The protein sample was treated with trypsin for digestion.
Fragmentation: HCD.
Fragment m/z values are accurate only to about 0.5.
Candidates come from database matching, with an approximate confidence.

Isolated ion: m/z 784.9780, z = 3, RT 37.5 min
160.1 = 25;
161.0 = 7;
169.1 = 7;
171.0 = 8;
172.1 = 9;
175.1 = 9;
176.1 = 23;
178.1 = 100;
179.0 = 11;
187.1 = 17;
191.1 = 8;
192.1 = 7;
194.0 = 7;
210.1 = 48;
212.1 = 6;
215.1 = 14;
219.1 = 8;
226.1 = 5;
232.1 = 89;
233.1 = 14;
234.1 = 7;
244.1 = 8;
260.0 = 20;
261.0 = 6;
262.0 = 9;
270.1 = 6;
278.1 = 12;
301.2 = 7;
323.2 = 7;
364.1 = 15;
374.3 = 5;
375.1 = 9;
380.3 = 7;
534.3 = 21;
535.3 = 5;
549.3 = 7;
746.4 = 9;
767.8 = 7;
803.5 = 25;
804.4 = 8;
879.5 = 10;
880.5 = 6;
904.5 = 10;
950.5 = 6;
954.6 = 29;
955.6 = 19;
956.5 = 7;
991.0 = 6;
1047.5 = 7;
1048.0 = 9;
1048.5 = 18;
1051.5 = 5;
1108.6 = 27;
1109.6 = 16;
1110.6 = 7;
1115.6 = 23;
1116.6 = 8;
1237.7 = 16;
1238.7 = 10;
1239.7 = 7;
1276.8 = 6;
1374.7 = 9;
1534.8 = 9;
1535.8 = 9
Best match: C(cam)VDGQC(cam)VC(cam)HEGFTGPDC(cam)AQR, very strong, 99%
Formula: C92H141N31O34S4
Precursor error: -0.8 ppm
Matched intensity: 32%
Cleavages seen: 13 of 19
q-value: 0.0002
Order taken from the database: C1-V2, G4-V7, P15-D16, A18-Q19
Ion assignments: 175.1 -> y1; 232.1 -> a2; 374.3 -> y3; 375.1 -> b3; 534.3 -> y4; 535.3 -> y4 13C; 746.4 -> y6; 803.5 -> y7; 904.5 -> y8; 1047.5 -> y18++; 1051.5 -> y9; 1108.6 -> y10; 1109.6 -> y10 13C; 1237.7 -> y11; 1238.7 -> y11 13C; 1374.7 -> y12; 1534.8 -> y13; 1535.8 -> y13 13C